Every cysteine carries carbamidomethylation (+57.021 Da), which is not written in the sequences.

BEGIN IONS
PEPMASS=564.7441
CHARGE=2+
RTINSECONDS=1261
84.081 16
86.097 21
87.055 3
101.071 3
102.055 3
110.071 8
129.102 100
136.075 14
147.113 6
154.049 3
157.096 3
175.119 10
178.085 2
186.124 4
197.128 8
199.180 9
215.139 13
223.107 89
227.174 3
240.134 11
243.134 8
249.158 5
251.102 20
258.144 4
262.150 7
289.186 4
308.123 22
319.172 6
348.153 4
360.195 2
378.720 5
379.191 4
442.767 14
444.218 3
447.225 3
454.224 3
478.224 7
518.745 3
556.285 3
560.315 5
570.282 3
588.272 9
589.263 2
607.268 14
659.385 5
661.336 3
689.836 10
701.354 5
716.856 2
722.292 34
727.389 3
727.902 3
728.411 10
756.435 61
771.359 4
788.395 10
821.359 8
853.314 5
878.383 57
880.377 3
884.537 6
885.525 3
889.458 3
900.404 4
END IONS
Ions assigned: immonium E at 102.055, immonium Y at 136.075, y1 at 175.119, a2 at 223.107, b2 at 251.102, y2 at 262.150, b3 at 308.123, y4 at 478.224, y5 at 607.268, y6 at 722.292, y7 at 821.359, y8 at 878.383
First choice: SYGVDESESR, probability 99%
Theoretical neutral mass: 1127.4731 Da; Share of listed intensity explained: 39%; Bonds covered: 7 of 9; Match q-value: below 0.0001; From protein: EF-hand domain-containing protein (A0A7M7G2D2); Residues: 131-140; Observed mass: 1127.474 Da; Order not shown by the fragments: S1-Y2, S7-E8
Probably co-isolated: IEKPVLSGQR, charge 2, m/z 563.83; its peaks: b2 at 243.134, y3 at 360.195, y5 at 560.315, y6 at 659.385, y7 at 756.435

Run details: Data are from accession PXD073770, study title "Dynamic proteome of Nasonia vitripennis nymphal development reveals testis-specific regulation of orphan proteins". The origin of the sample is Nasonia vitripennis. The peptides result from digestion with trypsin. The instrument in this experiment was Q Exactive HF.